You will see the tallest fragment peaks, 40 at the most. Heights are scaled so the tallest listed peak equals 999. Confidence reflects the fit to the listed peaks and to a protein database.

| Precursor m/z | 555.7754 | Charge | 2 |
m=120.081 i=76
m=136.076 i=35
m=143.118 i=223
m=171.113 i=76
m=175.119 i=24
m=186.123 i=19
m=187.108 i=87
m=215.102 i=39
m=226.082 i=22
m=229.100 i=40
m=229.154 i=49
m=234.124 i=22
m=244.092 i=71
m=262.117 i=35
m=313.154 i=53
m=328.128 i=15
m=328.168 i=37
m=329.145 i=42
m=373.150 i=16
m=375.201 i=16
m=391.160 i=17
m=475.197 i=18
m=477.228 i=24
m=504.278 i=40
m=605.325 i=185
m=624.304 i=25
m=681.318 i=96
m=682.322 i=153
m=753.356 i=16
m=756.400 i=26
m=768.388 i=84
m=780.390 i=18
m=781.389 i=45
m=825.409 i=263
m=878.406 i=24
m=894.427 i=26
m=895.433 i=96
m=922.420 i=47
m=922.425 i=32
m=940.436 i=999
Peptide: AVDGYTETVR
Match confidence: 99%
Modified residues: none | Error: +0.8 ppm | Matched intensity: 65% | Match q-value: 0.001 | Neutral mass: 1109.536 Da | Residues whose order the peaks leave open: A1-V2, E7-V9
Identified fragments: 136.08 immonium Y | 143.12 a2 | 171.11 b2 | 175.12 y1 | 187.11 internal-VD-CO | 215.10 internal-VD | 504.28 y4 | 605.33 y5 | 768.39 y6 | 825.41 y7 | 922.43 y8-H2O | 940.44 y8

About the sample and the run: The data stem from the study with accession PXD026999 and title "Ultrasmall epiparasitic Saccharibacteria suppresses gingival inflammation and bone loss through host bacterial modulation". Sample from Schaalia odontolytica. Cells grown 24 h in BHI; SDS boiling, freeze-thaw and washes to purify cell walls; mutanolysin release of cell wall proteins; FASP trypsin digestion; C18 cleanup; nanoLC-MS/MS on Orbitrap Fusion. Digestion: trypsin. Acquisition instrument: Orbitrap Fusion.